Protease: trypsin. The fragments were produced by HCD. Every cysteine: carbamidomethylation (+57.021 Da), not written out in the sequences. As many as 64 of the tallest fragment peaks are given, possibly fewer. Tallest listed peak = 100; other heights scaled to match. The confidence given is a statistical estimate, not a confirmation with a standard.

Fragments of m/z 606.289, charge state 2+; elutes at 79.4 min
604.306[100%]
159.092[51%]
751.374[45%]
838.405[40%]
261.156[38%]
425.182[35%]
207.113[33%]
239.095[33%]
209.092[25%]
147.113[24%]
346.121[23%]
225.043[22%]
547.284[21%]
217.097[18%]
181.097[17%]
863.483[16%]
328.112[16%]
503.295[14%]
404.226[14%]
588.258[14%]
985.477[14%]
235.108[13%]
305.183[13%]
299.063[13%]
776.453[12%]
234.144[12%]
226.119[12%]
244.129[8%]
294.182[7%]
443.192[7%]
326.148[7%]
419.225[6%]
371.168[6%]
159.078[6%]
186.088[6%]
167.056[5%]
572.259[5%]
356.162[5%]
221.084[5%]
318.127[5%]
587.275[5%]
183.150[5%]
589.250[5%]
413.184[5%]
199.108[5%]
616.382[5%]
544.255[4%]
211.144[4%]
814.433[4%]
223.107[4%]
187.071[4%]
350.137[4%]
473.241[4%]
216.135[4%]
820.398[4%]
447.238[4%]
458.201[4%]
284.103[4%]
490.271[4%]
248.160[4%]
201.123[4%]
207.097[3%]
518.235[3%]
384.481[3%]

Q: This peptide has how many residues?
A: A total of 12 residues.

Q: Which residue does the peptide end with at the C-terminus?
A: K = lysine.

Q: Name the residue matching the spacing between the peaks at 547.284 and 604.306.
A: That is a gap of 57.022, so it matches glycine (G) (residue mass 57.021).

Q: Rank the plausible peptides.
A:
1. EPFSFGGANASK (99%)

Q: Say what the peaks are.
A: y1 = 147.113, internal-GGA = 186.088, a2 = 199.108, b2-H2O = 209.092, y2-H2O = 216.135, y2 = 234.144, y3 = 305.183, b3-H2O = 356.162, y4 = 419.225, b4-H2O = 443.192, y5-NH3 = 473.241, y6 = 547.284, y7-NH3 = 587.275, y7 = 604.306, y8 = 751.374, y9-H2O = 820.398, y9 = 838.405, y10 = 985.477

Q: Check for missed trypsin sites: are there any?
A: None.

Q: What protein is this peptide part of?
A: Methylmalonate-semialdehyde dehydrogenase (mmsA, Q6MMT9, Bdellovibrio bacteriovorus), residues 445 to 456.